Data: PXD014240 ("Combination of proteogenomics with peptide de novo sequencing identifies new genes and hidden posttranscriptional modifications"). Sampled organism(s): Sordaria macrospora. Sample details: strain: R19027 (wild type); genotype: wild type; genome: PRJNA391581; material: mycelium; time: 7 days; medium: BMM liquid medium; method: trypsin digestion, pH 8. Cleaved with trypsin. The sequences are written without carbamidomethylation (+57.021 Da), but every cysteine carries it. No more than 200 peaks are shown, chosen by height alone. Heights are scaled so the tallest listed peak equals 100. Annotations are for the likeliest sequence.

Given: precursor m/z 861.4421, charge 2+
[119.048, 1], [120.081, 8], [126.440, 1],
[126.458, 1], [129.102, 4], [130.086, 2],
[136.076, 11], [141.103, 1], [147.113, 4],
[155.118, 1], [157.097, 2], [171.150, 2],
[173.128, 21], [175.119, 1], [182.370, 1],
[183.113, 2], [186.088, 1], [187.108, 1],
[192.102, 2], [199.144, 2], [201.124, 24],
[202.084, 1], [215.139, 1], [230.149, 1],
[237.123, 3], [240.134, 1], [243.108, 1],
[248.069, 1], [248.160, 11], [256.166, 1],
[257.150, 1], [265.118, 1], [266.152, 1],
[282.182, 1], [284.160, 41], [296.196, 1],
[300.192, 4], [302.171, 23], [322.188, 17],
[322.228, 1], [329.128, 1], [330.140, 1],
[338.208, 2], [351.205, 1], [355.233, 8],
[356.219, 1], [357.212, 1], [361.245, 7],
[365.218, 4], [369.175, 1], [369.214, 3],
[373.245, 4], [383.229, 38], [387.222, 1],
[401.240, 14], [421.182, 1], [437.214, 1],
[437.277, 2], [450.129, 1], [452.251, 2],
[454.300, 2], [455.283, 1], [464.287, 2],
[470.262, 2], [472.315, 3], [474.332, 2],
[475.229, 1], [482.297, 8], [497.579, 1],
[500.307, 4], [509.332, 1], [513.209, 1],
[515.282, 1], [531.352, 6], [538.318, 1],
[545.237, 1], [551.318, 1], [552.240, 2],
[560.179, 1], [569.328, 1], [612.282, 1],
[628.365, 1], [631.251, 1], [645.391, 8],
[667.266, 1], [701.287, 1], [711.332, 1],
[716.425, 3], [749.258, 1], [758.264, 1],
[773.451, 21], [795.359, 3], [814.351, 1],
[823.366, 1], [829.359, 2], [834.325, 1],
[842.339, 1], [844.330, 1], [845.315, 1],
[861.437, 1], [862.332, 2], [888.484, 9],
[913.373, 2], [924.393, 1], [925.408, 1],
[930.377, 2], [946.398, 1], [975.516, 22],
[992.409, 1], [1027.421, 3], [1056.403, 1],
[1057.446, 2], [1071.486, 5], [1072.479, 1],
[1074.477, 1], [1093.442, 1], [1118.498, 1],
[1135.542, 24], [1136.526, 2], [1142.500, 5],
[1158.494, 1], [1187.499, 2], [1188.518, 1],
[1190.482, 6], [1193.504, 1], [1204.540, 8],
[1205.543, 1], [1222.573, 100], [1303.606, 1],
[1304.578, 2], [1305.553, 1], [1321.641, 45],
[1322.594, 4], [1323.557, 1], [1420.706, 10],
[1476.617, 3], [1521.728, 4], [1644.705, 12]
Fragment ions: 1222.573 = y12, 1321.641 = y13, 284.160 = b3-H2O, 383.229 = b4-H2O, 201.124 = b2, 1135.542 = y11, 302.171 = b3, 975.516 = y10, 173.128 = a2, 773.451 = y8, 401.240 = b4, 248.160 = y2, 1420.706 = y14, 888.484 = y9, 645.391 = y6, 482.297 = b5-H2O, 361.245 = y3, 531.352 = y5, 500.307 = b5, 129.102 = y1-H2O, 300.192 = internal-TVV, 373.245 = a4, 147.113 = y1, 716.425 = y7, 472.315 = a5, 171.150 = internal-VV-CO, 199.144 = internal-VV, 183.113 = b2-H2O, 130.086 = y1-NH3, 474.332 = y4, 861.437 = precursor^2, 569.328 = b6-H2O, 387.222 = internal-TVVS, 243.108 = internal-GAN, 248.069 = internal-SC, 230.149 = y2-H2O, 187.108 = internal-VS, 282.182 = internal-TVV-H2O, 628.365 = y6-NH3, 215.139 = internal-LT, 186.088 = internal-AN, 450.129 = internal-SCSD
Matches:
1. SLTVVSCSDGANGLITK (0.99)
Modifications: only the fixed ones
Monoisotopic mass: 1720.8666 Da
Precursor mass error: +1.8 ppm
Bonds covered: 15 of 16
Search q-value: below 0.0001
Organism: Sordaria macrospora
Observed mass: 1720.870 Da